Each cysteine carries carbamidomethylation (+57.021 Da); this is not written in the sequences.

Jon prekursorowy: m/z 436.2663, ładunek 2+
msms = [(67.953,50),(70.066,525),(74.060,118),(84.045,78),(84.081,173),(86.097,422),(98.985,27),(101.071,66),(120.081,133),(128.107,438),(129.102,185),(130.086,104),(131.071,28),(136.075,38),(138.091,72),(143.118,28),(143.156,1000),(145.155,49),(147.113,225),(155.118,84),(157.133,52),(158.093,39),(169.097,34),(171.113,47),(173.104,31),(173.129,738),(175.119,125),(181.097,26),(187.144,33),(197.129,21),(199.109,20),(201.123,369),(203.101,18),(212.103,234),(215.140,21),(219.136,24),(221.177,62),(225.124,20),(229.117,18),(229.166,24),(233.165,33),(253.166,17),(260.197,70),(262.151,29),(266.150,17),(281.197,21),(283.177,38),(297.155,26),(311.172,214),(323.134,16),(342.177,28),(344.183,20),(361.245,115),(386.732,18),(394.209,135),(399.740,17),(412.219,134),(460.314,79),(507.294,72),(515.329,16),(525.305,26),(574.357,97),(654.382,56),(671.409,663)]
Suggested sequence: VTPNVTIK
Assignment confidence: near certain, 99%
Modified residues: none
Elemental formula: C39H70N10O12
Bonds covered: 7 of 7
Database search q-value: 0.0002
Explained peaks: 70.066 = immonium P, 74.060 = immonium T, 84.081 = immonium K-NH3, 86.097 = immonium L/I, 129.102 = y1-H2O, 130.086 = y1-NH3, 147.113 = y1, 171.113 = internal-TP-CO, 173.129 = a2, 181.097 = internal-TP-H2O, 187.144 = internal-TI-CO, 197.129 = internal-TI-H2O, 199.109 = internal-TP, 201.123 = b2, 212.103 = internal-PN, 215.140 = internal-TI, 260.197 = y2, 311.172 = internal-PNV, 361.245 = y3, 386.732 = y7++, 394.209 = b4-H2O, 412.219 = b4, 460.314 = y4, 525.305 = internal-PNVTI, 574.357 = y5, 654.382 = y6-NH3, 671.409 = y6

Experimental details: Recorded for this sample: organism: Physcomitrella patens. Digestion was done with trypsin. Mass spectrometer used: Q Exactive.